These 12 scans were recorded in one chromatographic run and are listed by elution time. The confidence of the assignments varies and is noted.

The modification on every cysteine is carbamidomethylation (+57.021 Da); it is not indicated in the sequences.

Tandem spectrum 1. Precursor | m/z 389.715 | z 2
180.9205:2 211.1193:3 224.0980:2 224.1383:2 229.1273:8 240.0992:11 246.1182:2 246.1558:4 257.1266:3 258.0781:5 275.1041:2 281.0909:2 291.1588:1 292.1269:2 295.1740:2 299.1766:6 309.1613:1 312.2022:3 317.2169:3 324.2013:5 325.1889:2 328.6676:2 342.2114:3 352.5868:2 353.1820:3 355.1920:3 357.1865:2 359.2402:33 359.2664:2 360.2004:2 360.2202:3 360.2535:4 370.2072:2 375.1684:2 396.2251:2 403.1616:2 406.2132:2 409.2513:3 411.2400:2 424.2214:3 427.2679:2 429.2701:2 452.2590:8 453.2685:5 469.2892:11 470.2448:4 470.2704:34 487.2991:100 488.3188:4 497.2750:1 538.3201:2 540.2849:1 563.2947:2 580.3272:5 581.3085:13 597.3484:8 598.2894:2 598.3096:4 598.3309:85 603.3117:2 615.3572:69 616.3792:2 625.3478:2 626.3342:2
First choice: no confident match

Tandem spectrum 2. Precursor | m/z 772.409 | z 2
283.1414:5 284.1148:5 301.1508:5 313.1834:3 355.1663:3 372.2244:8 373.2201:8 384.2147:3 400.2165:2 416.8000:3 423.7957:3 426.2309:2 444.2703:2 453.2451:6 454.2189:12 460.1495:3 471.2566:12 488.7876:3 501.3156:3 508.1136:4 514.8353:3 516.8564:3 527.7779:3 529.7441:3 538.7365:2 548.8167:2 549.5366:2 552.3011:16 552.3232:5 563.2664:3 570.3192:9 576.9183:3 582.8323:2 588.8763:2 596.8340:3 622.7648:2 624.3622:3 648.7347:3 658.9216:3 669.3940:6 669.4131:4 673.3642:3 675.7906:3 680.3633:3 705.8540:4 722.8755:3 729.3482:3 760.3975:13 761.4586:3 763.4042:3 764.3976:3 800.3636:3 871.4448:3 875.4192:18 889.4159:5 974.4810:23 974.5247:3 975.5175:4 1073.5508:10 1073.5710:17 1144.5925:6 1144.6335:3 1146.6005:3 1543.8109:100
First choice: no peptide assigned

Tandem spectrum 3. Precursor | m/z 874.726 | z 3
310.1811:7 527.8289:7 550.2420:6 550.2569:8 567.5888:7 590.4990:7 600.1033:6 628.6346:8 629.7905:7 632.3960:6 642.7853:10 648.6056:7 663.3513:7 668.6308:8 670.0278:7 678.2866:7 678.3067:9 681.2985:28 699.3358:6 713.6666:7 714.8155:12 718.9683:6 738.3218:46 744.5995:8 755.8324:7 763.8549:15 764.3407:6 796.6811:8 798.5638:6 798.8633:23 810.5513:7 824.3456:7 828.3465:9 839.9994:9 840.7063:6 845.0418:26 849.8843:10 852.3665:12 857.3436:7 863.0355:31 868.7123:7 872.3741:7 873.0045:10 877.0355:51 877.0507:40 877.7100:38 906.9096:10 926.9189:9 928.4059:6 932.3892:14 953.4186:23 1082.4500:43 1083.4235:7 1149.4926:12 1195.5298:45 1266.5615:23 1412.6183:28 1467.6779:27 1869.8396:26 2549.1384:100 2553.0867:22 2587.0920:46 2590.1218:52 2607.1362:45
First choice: none found

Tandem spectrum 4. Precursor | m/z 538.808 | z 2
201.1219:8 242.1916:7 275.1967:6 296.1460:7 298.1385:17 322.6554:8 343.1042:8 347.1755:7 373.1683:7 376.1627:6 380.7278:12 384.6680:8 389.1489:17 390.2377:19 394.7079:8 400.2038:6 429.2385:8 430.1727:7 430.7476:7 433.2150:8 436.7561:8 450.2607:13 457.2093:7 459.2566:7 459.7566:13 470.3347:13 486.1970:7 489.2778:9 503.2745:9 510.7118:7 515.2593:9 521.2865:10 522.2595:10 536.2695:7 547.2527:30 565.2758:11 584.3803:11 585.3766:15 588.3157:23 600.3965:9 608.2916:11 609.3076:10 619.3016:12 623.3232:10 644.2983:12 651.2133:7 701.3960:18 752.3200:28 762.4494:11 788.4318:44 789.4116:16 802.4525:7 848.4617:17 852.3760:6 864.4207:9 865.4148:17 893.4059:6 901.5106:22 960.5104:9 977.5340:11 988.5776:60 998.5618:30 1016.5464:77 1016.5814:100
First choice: unassigned

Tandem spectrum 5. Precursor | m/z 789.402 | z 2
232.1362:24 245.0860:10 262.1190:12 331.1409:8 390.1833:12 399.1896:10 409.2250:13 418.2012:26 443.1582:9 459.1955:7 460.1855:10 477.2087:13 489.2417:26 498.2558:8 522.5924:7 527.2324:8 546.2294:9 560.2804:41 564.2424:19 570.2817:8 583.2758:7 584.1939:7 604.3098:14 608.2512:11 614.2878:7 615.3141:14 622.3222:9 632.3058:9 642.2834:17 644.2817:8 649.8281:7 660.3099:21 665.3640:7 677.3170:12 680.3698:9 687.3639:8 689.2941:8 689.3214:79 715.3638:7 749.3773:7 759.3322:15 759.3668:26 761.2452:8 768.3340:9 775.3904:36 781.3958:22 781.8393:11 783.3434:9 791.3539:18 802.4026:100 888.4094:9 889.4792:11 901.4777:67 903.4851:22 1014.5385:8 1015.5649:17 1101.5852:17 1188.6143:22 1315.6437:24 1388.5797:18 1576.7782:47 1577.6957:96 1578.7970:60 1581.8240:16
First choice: no confident match

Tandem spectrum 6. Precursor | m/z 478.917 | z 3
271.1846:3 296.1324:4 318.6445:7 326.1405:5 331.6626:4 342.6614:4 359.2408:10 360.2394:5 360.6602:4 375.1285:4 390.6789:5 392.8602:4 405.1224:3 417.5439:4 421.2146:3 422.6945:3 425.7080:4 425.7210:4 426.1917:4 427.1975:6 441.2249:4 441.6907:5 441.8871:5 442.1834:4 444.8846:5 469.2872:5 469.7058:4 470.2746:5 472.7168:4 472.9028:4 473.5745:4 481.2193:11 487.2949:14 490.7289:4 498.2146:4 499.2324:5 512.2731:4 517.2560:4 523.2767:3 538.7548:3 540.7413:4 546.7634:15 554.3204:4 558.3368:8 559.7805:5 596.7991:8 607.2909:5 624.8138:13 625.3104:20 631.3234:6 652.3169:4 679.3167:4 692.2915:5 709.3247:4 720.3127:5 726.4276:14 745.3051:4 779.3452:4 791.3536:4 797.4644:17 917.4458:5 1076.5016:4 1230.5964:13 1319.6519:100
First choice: none found

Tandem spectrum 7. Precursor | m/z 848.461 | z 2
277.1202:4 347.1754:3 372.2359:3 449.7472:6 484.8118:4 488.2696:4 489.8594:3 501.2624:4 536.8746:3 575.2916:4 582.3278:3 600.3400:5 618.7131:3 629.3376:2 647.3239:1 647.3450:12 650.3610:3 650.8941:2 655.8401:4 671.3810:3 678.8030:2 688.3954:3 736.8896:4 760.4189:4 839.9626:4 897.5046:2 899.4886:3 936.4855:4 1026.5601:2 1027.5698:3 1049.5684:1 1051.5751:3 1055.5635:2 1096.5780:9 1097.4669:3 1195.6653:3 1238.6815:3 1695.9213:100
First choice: no peptide assigned

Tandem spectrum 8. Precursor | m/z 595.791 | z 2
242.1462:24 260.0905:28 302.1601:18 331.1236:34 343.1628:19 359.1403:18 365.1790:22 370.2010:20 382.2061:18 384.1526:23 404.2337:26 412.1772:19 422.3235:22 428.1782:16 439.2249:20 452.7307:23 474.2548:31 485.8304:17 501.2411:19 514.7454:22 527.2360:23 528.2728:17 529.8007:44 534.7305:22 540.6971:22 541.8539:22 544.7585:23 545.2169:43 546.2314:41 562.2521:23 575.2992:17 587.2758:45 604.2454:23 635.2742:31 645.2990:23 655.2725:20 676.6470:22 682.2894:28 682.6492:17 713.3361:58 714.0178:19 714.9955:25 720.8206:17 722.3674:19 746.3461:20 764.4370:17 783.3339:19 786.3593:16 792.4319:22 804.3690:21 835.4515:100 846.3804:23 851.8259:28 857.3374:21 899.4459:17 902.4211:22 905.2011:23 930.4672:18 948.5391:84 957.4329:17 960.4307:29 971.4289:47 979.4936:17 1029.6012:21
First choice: not identified
Part of the spectrum fits: LQLLFTPTEK (2+, m/z 595.34): y4+ 474.2548, y5+ 575.2992, y6+ 722.3674, y7+ 835.4515, y8+ 948.5391

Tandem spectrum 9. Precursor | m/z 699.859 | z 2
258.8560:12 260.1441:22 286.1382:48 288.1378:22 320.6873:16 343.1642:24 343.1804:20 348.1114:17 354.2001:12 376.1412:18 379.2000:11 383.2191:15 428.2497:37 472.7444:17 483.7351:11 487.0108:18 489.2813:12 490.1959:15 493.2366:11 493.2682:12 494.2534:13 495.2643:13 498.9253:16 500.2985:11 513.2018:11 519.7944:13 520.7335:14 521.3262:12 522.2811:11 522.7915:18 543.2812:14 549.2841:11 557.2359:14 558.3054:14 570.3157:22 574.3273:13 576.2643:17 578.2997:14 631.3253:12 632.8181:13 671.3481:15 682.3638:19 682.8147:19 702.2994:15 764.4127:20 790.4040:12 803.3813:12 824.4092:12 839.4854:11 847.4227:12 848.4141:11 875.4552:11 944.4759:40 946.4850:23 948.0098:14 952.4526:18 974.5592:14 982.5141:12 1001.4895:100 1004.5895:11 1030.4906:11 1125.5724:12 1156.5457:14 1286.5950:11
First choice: unassigned

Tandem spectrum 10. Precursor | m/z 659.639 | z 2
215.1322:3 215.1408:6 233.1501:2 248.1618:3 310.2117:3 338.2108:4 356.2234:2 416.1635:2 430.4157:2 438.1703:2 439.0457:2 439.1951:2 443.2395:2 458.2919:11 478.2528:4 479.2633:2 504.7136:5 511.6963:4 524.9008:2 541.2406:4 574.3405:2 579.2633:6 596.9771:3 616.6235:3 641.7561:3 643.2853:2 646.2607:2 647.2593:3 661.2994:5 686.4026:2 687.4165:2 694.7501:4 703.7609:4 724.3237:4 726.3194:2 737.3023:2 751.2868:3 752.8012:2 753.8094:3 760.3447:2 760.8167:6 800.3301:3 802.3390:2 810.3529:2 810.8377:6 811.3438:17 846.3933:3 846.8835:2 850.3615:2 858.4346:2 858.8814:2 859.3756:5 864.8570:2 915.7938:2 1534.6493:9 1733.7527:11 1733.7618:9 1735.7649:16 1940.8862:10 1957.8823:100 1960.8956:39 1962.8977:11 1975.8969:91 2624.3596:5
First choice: unidentified

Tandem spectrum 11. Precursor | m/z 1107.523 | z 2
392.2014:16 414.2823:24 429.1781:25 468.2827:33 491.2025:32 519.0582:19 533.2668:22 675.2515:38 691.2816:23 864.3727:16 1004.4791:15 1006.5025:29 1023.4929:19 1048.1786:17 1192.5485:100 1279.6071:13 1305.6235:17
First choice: NSFAASMVTLGEADGMVTGVTR - 60%; none of these - 40%
Labelled peaks:
| m/z | ion |
|---|---|
| 691.2816 | b7-H2O+ |
| 1004.4791 | b10-H2O+ |
| 1006.5025 | y10+ |
| 1192.5485 | y12+ |
| 1279.6071 | b13+ |
| 1305.6235 | y13+ |

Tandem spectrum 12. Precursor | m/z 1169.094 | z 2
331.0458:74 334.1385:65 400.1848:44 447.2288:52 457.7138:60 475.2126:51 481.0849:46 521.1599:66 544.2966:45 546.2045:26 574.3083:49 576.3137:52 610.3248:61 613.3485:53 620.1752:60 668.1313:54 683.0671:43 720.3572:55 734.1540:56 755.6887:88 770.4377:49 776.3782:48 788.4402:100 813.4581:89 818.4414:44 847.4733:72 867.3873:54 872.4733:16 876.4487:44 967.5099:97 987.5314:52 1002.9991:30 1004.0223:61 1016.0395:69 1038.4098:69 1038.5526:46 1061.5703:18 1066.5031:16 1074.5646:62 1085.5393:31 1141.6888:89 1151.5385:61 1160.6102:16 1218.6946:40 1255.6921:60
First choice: no reliable match

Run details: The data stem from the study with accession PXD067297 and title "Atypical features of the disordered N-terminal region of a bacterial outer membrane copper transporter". Sample organism: Caulobacter vibrioides NA1000. Proteolytic enzyme: trypsin. Acquired on timsTOF Pro.